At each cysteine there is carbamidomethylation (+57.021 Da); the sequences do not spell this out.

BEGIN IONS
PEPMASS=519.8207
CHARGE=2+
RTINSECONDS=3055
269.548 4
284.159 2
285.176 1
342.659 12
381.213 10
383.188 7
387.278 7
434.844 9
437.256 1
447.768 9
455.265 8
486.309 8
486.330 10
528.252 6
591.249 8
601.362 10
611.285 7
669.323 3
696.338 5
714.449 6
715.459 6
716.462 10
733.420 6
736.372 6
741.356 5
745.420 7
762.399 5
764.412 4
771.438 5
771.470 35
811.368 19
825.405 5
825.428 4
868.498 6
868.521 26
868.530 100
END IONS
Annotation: y5 (601.36) | y6 +L (714.45) | y7 +G (771.47) | y8 +P (868.52)
Best candidate: VAPGLDVLVR, probability 99%
Modified residues: none
Molecular formula: C47H83N13O13
Theoretical neutral mass: 1037.6233 Da
Error: +3.4 ppm
Matched intensity: 20%
Protein: RanBP2-type domain-containing protein (CHLRE_01g034380v5, A0A2K3E711)
Protein positions: 208-217
Protein's organism: Chlamydomonas reinhardtii

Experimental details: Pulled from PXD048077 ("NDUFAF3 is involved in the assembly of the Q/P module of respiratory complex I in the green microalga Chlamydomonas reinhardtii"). The sample under study is from Chlamydomonas reinhardtii. Purified mitochondria lysed in DDM/Triton buffer; FLAG or Protein G (anti-TYKY) immunoprecipitation; eluates reduced, alkylated, trypsin digested; nanoElute 2 on Aurora C18 column, 70 min gradient, TIMS-TOF Pro 2, DDA. Sample details: material: purified mitochondria; extract: immunoprecipitation eluate. Enzyme: trypsin. Analysis was carried out on Q Exactive.